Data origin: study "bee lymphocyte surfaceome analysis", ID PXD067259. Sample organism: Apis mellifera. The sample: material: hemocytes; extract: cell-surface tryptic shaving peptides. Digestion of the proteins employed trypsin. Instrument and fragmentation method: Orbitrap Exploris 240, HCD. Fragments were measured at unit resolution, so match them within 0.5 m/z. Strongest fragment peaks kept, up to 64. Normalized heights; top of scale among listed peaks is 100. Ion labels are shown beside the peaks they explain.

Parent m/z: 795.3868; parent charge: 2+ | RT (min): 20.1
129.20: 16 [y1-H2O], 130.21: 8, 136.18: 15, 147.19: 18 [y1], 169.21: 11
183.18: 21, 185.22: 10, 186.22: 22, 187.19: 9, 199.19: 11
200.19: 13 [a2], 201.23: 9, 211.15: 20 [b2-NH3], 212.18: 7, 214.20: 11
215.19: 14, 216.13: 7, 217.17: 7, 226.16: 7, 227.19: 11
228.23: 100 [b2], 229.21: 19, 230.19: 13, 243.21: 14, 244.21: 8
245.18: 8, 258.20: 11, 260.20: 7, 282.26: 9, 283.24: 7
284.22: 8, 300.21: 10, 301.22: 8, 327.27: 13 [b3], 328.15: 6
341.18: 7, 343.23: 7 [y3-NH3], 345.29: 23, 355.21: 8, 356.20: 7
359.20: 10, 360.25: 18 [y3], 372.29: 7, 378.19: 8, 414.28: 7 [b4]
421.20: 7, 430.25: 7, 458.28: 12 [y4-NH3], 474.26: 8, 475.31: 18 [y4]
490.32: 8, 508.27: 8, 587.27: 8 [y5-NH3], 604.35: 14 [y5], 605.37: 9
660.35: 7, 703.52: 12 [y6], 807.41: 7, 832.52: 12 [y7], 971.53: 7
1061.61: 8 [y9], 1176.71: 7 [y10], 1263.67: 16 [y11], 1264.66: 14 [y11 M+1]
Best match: LNVSDTQEVEDNVK, 99%
Chemical formula: C65H108N18O28
Calculated mass: 1588.7580 Da
Mass error: +0.6 ppm
Share of listed intensity explained: 43%
Bonds covered: 10 of 13
From protein: Probable WRKY transcription factor protein 1 isoform X1 (LOC411326, A0A7M7GP76)
Position in protein: 379-392
Taxon: Apis mellifera
Residues whose order the peaks leave open: L1-N2, T6-Q7, N12-V13